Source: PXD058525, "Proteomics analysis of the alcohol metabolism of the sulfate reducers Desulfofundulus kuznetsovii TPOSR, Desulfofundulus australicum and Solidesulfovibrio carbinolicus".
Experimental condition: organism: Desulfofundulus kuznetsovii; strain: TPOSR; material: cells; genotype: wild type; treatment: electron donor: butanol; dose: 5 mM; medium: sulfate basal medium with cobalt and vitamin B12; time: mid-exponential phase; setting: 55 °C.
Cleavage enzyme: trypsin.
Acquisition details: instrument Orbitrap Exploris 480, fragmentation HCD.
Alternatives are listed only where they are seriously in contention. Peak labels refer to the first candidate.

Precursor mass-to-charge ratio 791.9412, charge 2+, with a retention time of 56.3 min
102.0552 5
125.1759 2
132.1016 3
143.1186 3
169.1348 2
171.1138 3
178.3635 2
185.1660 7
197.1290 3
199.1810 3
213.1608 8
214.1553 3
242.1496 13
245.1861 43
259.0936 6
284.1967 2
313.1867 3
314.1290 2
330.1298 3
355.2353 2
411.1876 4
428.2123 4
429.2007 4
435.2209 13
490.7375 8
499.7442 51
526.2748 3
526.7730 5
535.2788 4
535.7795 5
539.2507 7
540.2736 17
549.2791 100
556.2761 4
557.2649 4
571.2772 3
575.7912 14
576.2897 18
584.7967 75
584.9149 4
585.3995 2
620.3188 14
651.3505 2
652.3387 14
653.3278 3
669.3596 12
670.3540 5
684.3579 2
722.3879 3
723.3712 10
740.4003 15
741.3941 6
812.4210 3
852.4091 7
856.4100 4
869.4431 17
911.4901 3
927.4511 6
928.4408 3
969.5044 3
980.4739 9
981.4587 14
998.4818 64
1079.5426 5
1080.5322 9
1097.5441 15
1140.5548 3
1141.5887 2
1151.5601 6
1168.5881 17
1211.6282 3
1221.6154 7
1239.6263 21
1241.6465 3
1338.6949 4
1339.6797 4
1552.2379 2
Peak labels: 132.10 (y1) | 245.19 (y2) | 585.40 (y6) | 242.15 (b2) | 313.19 (b3) | 428.21 (b4) | 556.28 (b5) | 669.36 (b6) | 740.40 (b7) | 869.44 (b8) | 998.48 (b9) | 1097.54 (b10) | 1168.59 (b11) | 1239.63 (b12) | 1338.69 (b13) | 411.19 (b4-NH3) | 539.25 (b5-NH3) | 651.35 (b6-H2O) | 652.34 (b6-NH3) | 722.39 (b7-H2O) | 723.37 (b7-NH3) | 852.41 (b8-NH3) | 980.47 (b9-H2O) | 981.46 (b9-NH3) | 1079.54 (b10-H2O) | 1080.53 (b10-NH3) | 1151.56 (b11-NH3) | 1221.62 (b12-H2O) | 214.16 (a2) | 1211.63 (a12) | 143.12 (internal VA-CO) | 171.11 (internal VA) | 185.17 (internal VI-CO) | 213.16 (internal VI) | 259.09 (internal EE) | 284.20 (internal AVI) | 330.13 (internal AEE) | 355.24 (internal AAVI) | 429.20 (internal AEEV) | 102.06 (imm. E)
Suggested sequence: QLADQLAEEVAAVII
Estimated confidence: 0.99
PTMs: none | Elemental formula: C70H119N17O24 | Theoretical neutral mass: 1581.8614 Da | Cleavages seen: 13 of 14 | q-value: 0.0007 | Source protein: Electron transfer flavoprotein alpha subunit apoprotein (SAMN02745218_00591, A0A1M4UX23) | Observed mass: 1581.868 Da